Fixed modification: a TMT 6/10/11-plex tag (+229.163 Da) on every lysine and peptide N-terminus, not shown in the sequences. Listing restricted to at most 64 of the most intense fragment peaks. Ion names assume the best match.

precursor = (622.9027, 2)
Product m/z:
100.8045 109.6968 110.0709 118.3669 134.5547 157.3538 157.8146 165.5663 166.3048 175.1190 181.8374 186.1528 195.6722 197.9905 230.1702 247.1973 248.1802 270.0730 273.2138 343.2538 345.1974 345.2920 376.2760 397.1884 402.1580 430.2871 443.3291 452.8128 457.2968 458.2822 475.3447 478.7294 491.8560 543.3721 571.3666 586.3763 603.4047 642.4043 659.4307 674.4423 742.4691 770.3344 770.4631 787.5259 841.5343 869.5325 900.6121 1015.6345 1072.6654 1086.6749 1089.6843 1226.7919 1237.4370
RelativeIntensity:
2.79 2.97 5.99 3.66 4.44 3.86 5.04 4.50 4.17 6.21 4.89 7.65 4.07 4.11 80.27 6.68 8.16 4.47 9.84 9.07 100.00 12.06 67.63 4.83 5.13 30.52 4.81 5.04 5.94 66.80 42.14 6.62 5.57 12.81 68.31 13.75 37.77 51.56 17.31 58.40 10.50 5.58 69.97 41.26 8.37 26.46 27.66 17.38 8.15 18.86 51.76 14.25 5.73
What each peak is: 376.2760 -> y1+, 475.3447 -> y2+, 603.4047 -> y3+, 674.4423 -> y4+, 787.5259 -> y5+, 900.6121 -> y6+, 345.1974 -> b1+, 458.2822 -> b2+, 571.3666 -> b3+, 642.4043 -> b4+, 770.4631 -> b5+, 869.5325 -> b6+, 586.3763 -> y3-NH3+, 430.2871 -> a2+, 543.3721 -> a3+, 742.4691 -> a5+, 841.5343 -> a6+, 230.1702 -> whole tag
Proposed peptide: DILAQVK
Reliability: very high
Modifications: only the fixed ones
Error: +0.2 ppm
Explained intensity: 74%
Backbone bonds with an ion: 6 of 6
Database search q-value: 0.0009
Neutral mass: 1243.791 Da
Stretches of unproven order: none

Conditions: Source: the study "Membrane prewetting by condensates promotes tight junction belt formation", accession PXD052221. Source species: Canis lupus familiaris. Sample conditions: strain: MDCK-II. Digest: trypsin. What were the spectra measured on? Orbitrap Fusion Lumos.